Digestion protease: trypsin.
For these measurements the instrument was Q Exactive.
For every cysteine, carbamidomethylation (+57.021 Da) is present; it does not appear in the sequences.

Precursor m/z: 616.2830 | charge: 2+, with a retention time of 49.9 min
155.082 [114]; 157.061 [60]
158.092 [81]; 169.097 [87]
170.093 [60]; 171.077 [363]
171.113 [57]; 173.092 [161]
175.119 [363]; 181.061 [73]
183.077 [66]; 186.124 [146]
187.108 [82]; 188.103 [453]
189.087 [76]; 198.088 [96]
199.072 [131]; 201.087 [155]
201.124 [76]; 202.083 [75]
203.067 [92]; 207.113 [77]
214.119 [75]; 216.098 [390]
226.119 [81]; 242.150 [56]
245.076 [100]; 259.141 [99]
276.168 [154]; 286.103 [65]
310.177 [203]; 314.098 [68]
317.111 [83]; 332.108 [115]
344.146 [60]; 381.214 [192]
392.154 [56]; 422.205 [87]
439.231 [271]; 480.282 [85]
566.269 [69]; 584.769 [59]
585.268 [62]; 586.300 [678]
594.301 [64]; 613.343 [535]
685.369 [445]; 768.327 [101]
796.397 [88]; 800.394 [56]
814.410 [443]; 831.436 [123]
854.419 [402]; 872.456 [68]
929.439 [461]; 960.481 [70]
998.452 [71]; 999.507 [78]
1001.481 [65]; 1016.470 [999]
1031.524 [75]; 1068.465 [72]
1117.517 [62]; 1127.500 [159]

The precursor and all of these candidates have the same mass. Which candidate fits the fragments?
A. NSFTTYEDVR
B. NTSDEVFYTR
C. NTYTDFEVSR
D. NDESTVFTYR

B, namely NTSDEVFYTR. Matched ions (b and y): 3 for A, 10 for B, 4 for C and 5 for D.

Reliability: 0.99
Peaks accounted for: y8 (1016.470), y4 (586.300), y7 (929.439), a2 (188.103), y5 (685.369), y6 (814.410), b2 (216.098), y1 (175.119), int(TS-H2O) (171.077), y3 (439.231), y2 (276.168), b2-NH3 (199.072), int(SDE) (332.108), int(DE) (245.076), y2-NH3 (259.141), b2-H2O (198.088), int(SD) (203.067), y6-H2O (796.397), y3-NH3 (422.205), y1-NH3 (158.092), int(TS) (189.087), y8-H2O (998.452), int(SDE-H2O) (314.098), b3-NH3 (286.103), y9 (1117.517), int(DEV) (344.146)